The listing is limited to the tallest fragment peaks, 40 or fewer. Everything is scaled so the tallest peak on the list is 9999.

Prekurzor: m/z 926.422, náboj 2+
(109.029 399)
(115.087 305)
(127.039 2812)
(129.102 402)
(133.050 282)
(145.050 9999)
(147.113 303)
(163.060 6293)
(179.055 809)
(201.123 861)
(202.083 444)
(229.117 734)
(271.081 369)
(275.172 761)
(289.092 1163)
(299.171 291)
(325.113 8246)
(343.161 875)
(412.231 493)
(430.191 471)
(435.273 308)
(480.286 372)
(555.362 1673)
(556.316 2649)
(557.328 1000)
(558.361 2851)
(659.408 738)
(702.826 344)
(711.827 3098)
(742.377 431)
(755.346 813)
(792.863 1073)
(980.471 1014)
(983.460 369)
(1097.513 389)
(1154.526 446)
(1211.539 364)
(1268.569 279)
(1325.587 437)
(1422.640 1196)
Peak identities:
m/z 711.827: y20 2+
m/z 1422.640: y20
m/z 343.161: b3
m/z 201.123: a2
m/z 275.172: y3
m/z 229.117: b2
m/z 412.231: y4
m/z 430.191: b4
m/z 1154.526: y16
m/z 1325.587: y19
m/z 129.102: y1-H2O
m/z 1097.513: y15
m/z 983.460: y13
m/z 1211.539: y17
m/z 702.826: y20-H2O 2+
m/z 147.113: y1
m/z 1268.569: y18
Peptide matches:
- DLNSPGGGGGGGGGGGGGTAHGAK [very high, 99%]
Modifications: none
Molecular formula: C72H114N28O30
Intensity explained: 21%
Bonds covered: 12 of 23
Order not fixed by the main ion series: D1-L2, G12-A20, G22-A23

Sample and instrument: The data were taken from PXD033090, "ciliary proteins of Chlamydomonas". Sample organism: Chlamydomonas reinhardtii. Experimental condition: strain: 21gr (CC-1690, mt+); genotype: wild type; material: cilia. Proteolytic enzyme: trypsin. The peptide ions were fragmented by HCD; the mass spectrometer was Q Exactive HF.